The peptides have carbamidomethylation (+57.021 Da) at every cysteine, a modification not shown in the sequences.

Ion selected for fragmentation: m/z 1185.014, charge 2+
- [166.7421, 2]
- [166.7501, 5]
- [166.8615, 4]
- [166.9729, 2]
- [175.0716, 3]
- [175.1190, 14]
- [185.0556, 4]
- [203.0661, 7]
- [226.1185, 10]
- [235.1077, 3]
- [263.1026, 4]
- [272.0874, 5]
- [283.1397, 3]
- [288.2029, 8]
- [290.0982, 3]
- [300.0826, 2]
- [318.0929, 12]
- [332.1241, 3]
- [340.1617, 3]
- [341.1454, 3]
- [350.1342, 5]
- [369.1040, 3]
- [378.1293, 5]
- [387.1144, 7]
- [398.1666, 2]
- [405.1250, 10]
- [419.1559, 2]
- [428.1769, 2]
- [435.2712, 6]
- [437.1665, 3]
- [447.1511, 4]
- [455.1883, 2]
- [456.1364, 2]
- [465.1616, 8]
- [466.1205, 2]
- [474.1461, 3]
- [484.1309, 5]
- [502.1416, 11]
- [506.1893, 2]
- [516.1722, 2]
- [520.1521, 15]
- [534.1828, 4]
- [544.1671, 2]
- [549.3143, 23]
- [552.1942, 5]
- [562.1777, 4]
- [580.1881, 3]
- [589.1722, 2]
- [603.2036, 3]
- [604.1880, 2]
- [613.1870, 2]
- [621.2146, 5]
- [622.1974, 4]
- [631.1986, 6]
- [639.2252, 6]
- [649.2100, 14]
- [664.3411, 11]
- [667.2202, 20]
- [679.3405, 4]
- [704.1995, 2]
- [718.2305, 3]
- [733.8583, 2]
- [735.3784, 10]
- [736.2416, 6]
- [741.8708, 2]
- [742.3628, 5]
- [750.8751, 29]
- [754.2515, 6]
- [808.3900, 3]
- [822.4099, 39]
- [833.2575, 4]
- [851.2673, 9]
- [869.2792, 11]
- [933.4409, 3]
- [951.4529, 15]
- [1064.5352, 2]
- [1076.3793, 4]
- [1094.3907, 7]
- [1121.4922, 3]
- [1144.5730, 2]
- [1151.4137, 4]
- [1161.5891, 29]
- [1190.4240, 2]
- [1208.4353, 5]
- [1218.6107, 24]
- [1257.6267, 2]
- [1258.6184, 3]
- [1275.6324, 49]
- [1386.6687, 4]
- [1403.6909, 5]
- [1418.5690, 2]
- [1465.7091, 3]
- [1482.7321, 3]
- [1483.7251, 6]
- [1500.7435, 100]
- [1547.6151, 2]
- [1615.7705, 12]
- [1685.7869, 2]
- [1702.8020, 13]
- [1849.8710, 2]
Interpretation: DSSDDFSDPQGGPLESADNFLR (confident)
Calculated mass: 2368.0091 Da
Bond coverage: 20 of 21
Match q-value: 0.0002
Protein match: Uncharacterized protein (PLOB_00033580, A0ABN8NZN7)
Organism: Porites lobata
Observed mass: 2368.013 Da
Peak annotations:
1500.7435 → y_14
1275.6324 → y_12
822.4099 → y_7
1161.5891 → y_10
750.8751 → y_14 2+
1218.6107 → y_11
549.3143 → y_4
667.2202 → b_6
520.1521 → b_5
951.4529 → y_8
175.1190 → y_1
649.2100 → b_6-H2O
1702.8020 → y_16
1615.7705 → y_15
318.0929 → internal-SDD
664.3411 → y_5
502.1416 → b_5-H2O
869.2792 → b_8
405.1250 → b_4
226.1185 → internal-PQ
735.3784 → y_6
851.2673 → b_8-H2O
288.2029 → y_2
465.1616 → internal-SDDF
203.0661 → b_2
1094.3907 → b_10
387.1144 → b_4-H2O
1483.7251 → y_14-NH3
435.2712 → y_3
736.2416 → b_7-H2O
754.2515 → b_7
639.2252 → a_6
272.0874 → b_3-H2O
350.1342 → internal-DFS
378.1293 → internal-DDF
742.3628 → y_14-NH3 2+
1208.4353 → b_12
1403.6909 → y_13
263.1026 → internal-DF
1151.4137 → b_11
1076.3793 → b_10-H2O
185.0556 → b_2-H2O
1386.6687 → y_13-NH3
1482.7321 → y_14-H2O
175.0716 → a_2
283.1397 → internal-PQG
235.1077 → internal-FS
290.0982 → b_3
340.1617 → internal-PQGG
332.1241 → internal-DFS-H2O
933.4409 → y_8-H2O
341.1454 → internal-DPQ
808.3900 → y_15 2+
1190.4240 → b_12-H2O
741.8708 → y_14-H2O 2+
1257.6267 → y_12-H2O
1685.7869 → y_16-NH3
1849.8710 → y_17
1064.5352 → y_9
398.1666 → internal-DPQG
1418.5690 → b_14
428.1769 → internal-SDPQ
1547.6151 → b_15
300.0826 → internal-SDD-H2O
1144.5730 → y_10-NH3

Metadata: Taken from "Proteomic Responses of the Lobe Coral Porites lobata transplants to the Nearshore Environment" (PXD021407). organism=Porites lobata. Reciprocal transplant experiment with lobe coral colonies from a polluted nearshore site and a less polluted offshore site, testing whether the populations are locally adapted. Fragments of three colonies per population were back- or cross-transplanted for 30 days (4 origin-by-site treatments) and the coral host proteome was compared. Conditions of this sample: material: coral fragment; extract: host S9 post-mitochondrial protein fraction, tryptic digest. Proteins were proteolysed with trypsin. Spectra were acquired by HCD fragmentation; the instrument was Q Exactive.